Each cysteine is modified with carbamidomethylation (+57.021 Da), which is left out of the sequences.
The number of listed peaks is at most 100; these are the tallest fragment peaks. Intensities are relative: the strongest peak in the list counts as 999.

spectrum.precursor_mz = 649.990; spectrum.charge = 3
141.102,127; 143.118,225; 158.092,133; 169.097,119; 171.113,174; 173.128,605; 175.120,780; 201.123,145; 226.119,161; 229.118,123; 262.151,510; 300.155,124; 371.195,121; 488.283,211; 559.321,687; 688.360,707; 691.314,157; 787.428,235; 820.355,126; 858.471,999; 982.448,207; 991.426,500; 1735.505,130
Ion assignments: 143.118: internal VA-CO, 158.092: y1-NH3, 171.113: internal VA, 175.120: y1, 201.123: internal VE-CO, 229.118: internal VE, 300.155: internal AVE, 371.195: internal AVEA, 488.283: y4, 559.321: y5, 688.360: y6, 691.314: b6, 787.428: y7, 820.355: b7, 858.471: y8, 991.426: b9
Candidate peptides:
1) FRDGSQENGVAVEAAIER [0.99]
PTMs: none
Theoretical neutral mass: 1946.9446 Da
Cleavages seen: 9 of 17
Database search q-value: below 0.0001
Precursor neutral mass: 1946.948 Da
Order not shown by the fragments: F1-Q6, N8-G9, A15-E17

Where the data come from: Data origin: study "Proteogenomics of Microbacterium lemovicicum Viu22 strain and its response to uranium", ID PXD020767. Sample from Microbacterium sp. LEw-1055. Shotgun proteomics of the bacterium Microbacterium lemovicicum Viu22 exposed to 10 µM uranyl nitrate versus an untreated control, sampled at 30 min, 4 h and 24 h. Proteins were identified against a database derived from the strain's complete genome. Recorded for this sample: strain: Viu22. The peptides result from digestion with trypsin. Acquisition was done on Q Exactive HF.